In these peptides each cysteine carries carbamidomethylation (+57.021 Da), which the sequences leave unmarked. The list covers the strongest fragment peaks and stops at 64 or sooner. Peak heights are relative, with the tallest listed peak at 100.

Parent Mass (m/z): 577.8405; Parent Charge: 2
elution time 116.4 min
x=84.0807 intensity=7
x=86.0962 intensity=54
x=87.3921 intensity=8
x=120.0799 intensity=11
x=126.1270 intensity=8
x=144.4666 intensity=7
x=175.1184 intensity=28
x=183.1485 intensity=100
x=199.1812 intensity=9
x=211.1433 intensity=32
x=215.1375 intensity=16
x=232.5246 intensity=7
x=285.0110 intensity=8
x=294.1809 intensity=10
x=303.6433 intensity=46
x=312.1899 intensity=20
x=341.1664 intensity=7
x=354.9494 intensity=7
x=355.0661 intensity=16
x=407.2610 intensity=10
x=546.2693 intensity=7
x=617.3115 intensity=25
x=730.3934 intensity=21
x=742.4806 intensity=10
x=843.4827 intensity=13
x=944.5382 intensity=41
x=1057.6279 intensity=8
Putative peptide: PITLIASFHR [0.90]
Modifications: none; Formula: C54H87N15O13; Precursor error: +4.9 ppm; Bonds covered: 8 of 9; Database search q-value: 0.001; Cleavage: one end was not made by the enzyme; Order taken from the database: S7-F8
What each peak is: immonium L/I = 86.0962, immonium F = 120.0799, y1 = 175.1184, a2 = 183.1485, b2 = 211.1433, internal IT = 215.1375, b3-18 = 294.1809, b3 = 312.1899, b4-18 = 407.2610, y4 = 546.2693, y5 = 617.3115, y6 = 730.3934, b8 = 843.4827, y8 = 944.5382, y9 = 1057.6279

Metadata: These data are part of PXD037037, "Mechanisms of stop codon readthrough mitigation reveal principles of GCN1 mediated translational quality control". The study's record names Caenorhabditis elegans and Homo sapiens. The sample was digested using trypsin. Note that the data were acquired on Q Exactive HF with HCD fragmentation.